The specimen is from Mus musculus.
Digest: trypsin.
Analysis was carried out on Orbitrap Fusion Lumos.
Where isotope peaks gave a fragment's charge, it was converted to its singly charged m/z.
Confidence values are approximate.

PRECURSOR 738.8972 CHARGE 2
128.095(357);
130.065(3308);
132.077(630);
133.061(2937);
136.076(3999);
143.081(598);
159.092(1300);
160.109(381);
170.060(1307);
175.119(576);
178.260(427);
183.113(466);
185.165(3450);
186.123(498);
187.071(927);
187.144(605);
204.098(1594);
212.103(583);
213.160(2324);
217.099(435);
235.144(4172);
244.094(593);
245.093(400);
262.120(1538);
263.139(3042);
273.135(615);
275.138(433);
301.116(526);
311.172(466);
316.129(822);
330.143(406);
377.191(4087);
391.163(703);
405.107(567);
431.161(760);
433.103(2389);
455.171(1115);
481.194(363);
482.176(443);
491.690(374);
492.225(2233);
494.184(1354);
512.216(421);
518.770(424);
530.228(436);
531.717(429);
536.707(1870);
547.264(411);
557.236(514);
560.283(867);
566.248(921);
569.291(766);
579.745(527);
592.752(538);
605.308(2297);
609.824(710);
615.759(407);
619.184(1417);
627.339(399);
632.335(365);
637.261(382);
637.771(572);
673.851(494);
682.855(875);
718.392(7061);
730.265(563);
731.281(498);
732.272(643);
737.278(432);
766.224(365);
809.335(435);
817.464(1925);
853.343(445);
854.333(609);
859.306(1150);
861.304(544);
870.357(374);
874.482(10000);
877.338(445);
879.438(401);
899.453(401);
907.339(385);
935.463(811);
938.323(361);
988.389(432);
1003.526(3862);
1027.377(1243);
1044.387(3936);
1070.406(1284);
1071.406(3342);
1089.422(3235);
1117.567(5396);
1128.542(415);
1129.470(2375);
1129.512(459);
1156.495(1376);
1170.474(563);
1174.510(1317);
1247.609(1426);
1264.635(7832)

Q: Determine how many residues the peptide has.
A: Number of residues: 13.

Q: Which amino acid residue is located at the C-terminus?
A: Arginine, i.e. R.

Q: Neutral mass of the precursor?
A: 1475.780 Da, where the mass equals 2 times (m/z − 1.00728).

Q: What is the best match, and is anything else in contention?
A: LVFNEGVLIDAMR
Estimated probability: 99%

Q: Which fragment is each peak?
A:
y1+	175.119
y4+	492.225
y5+	605.308
y6+	718.392
y7+	817.464
y8+	874.482
y9+	1003.526
y10+	1117.567
y11+	1264.635
b2+	213.160
y11-NH3+	1247.609
a2+	185.165
internal NEG	301.116
internal FNE	391.163

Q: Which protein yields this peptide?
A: Midasin (Mdn1, A2ANY6), residues 1127 to 1139.

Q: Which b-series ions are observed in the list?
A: b2.

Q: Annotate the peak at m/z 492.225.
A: At m/z 492.225 the ion is y4+, which denotes the last 4 residues (DAMR), charge 1+.

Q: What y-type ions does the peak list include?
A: y1, y4, y5, y6, y7, y8, y9, y10 and y11.